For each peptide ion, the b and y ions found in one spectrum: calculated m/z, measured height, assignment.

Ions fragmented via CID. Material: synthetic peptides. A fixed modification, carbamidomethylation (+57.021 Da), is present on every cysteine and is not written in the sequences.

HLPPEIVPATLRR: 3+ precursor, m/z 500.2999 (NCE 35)
166.114, int 2 = y(2)++
175.119, int 4 = y(1)
223.132, int 45 = b(4)++
251.150, int 100 = b(2)
273.180, int 1 = y(4)++
287.653, int 1 = b(5)++
308.698, int 1 = y(5)++
331.220, int 1 = y(2)
344.195, int 1 = b(6)++
348.203, int 1 = b(3)
357.224, int 12 = y(6)++
393.729, int 1 = b(7)++
406.759, int 2 = y(7)++
442.255, int 1 = b(8)++
444.304, int 1 = y(3)
445.256, int 1 = b(4)
463.301, int 10 = y(8)++
477.774, int 1 = b(9)++
527.822, int 8 = y(9)++
528.298, int 8 = b(10)++
545.352, int 2 = y(4)
574.298, int 3 = b(5)
576.348, int 10 = y(10)++
584.840, int 1 = b(11)++
624.875, int 19 = y(11)++
662.890, int 4 = b(12)++
681.417, int 22 = y(12)++
687.382, int 4 = b(6)
713.442, int 8 = y(6)
786.451, int 3 = b(7)
812.510, int 1 = y(7)
883.504, int 1 = b(8)
925.594, int 1 = y(8)
1054.637, int 1 = y(9)
1055.588, int 1 = b(10)
1151.690, int 1 = y(10)

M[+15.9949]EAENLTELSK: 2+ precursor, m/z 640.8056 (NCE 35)
234.145, int 12 = y(2)
277.085, int 29 = b(2)
289.163, int 1 = y(5)++
347.229, int 17 = y(3)
348.122, int 29 = b(3)
476.271, int 25 = y(4)
477.165, int 24 = b(4)
502.767, int 2 = y(9)++
567.288, int 2 = y(10)++
577.319, int 74 = y(5)
591.208, int 9 = b(5)
690.403, int 24 = y(6)
704.292, int 17 = b(6)
804.446, int 51 = y(7)
805.340, int 27 = b(7)
933.489, int 75 = y(8)
934.382, int 42 = b(8)
1004.526, int 100 = y(9)
1047.466, int 11 = b(9)
1133.568, int 5 = y(10)
1134.498, int 10 = b(10)

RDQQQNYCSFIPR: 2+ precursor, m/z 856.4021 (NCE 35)
272.135, int 29 = b(2)
272.172, int 29 = y(2)
385.256, int 5 = y(3)
385.681, int 5 = b(6)++
390.197, int 1 = y(6)++
400.194, int 5 = b(3)
467.212, int 8 = b(7)++
528.253, int 9 = b(4)
532.324, int 6 = y(4)
547.228, int 1 = b(8)++
592.779, int 1 = y(9)++
619.356, int 12 = y(5)
656.311, int 10 = b(5)
664.278, int 3 = b(10)++
720.820, int 2 = b(11)++
720.838, int 2 = y(11)++
769.346, int 1 = b(12)++
770.354, int 12 = b(6)
778.352, int 1 = y(12)++
779.387, int 11 = y(6)
933.417, int 13 = b(7)
942.450, int 14 = y(7)
1056.493, int 16 = y(8)
1093.448, int 8 = b(8)
1180.480, int 11 = b(9)
1184.552, int 10 = y(9)
1312.610, int 8 = y(10)
1327.548, int 27 = b(10)
1440.632, int 100 = b(11)
1440.669, int 100 = y(11)
1537.685, int 8 = b(12)
1555.696, int 21 = y(12)